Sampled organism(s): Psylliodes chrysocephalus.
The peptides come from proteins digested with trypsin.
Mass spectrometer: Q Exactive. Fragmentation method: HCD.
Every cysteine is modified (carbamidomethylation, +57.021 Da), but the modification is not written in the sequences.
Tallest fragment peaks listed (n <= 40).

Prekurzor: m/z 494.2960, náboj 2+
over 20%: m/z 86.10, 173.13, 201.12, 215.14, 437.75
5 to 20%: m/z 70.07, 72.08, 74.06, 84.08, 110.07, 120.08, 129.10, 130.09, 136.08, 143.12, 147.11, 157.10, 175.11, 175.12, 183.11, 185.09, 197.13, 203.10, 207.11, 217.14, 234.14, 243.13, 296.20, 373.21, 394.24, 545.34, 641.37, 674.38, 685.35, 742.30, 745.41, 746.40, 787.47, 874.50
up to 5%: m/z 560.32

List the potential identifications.
1. ISLEELRK, 98%

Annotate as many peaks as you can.
84.08 [imm(K-NH3)] | 86.10 [imm(L/I)] | 129.10 [y1-H2O] | 130.09 [y1-NH3] | 147.11 [y1] | 173.13 [a2] | 183.11 [b2-H2O] | 201.12 [b2] | 215.14 [int LE-CO] | 243.13 [int LE] | 296.20 [b3-H2O] | 394.24 [y6++] | 437.75 [y7++] | 545.34 [y4] | 674.38 [y5] | 787.47 [y6] | 874.50 [y7]

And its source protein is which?
S-adenosylmethionine synthase (PSYICH_LOCUS13499, A0A9P0D1E4), residues 222 to 229 (not unique: other genes encoding it, 1).

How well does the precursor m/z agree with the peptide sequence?
The error is +1.4 ppm relative to the theoretical m/z of 494.2953.